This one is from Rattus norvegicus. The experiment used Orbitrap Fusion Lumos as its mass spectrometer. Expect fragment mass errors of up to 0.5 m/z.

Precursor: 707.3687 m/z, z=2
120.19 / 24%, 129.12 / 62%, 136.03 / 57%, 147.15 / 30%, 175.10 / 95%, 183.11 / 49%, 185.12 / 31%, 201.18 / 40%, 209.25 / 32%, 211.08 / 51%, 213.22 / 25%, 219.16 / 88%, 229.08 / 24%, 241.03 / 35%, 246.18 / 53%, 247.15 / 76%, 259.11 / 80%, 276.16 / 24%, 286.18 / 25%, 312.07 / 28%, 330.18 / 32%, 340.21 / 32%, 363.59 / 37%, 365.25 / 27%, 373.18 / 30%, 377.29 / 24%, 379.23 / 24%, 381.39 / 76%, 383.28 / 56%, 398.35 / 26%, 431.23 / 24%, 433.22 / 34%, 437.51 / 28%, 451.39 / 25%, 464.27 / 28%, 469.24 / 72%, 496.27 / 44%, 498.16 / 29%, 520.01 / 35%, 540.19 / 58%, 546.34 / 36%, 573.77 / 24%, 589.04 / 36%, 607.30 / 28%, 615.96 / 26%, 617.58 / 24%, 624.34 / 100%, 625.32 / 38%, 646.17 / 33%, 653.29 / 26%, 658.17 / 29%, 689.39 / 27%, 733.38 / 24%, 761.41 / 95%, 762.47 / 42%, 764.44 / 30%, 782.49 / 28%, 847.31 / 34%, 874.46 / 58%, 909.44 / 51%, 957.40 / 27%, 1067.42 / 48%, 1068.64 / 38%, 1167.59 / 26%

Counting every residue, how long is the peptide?
Peptide length = 12 residues.

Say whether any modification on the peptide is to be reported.
Modified: yes (ammonia loss on the N-terminus).

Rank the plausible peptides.
[-17.0265]-QVEEALHQLHAR
Match probability: 99%

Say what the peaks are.
175.10	y1+
183.11	a2+
211.08	b2+
229.08	y2-NH3+
246.18	y2+
312.07	a3+
340.21	b3+
365.25	y3-H2O+
381.39	y6++
383.28	y3+
469.24	b4+
496.27	y4+
540.19	b5+
607.30	y5-NH3+
624.34	y5+
625.32	y5+ M+1
653.29	b6+
761.41	y6+
762.47	y6+ M+1
874.46	y7+

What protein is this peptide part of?
26S proteasome non-ATPase regulatory subunit 9 (Psmd9, Q9WTV5), residues 92 to 103.